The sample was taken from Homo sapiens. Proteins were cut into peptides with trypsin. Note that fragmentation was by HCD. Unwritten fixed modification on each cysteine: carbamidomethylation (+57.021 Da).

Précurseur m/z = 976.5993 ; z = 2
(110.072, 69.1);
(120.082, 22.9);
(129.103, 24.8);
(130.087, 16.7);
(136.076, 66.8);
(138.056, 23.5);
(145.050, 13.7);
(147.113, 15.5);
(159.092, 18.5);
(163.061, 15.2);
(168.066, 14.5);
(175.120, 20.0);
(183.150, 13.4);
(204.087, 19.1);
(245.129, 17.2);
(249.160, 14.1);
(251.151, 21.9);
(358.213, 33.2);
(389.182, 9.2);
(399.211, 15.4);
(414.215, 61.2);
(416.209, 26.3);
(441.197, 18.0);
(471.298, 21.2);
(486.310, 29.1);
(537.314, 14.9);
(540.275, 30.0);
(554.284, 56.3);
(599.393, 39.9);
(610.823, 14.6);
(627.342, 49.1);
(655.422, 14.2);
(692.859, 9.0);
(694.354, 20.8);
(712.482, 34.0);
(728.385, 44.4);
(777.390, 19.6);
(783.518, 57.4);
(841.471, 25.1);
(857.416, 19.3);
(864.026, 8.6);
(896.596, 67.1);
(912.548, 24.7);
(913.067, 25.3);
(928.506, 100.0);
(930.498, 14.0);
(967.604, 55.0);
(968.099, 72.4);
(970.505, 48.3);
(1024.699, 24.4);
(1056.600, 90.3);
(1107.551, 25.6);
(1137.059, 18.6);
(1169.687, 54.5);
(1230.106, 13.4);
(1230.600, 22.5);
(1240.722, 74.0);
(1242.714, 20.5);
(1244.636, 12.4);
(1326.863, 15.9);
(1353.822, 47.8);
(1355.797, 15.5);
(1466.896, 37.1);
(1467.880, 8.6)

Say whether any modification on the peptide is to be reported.
Nope.

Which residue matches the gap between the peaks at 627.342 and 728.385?
Subtraction gives 101.043, which matches the residue mass of threonine (T) (101.048).

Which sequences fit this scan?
{"KPFLLLAIKSLTPHFAR": "high"}

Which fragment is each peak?
110.072 immonium H; 120.082 immonium F; 175.120 y1; 245.129 internal PF; 358.213 internal PFL; 471.298 internal PFLL; 486.310 b4; 599.393 b5; 627.342 y5; 655.422 internal PFLLLA; 712.482 b6; 728.385 y6; 783.518 b7; 841.471 y7; 864.026 y15(2+); 896.596 b8; 912.548 y16(2+); 928.506 y8; 967.604 precursor-18(2+); 968.099 precursor-17(2+); 1024.699 b9; 1056.600 y9; 1169.687 y10; 1240.722 y11; 1353.822 y12; 1466.896 y13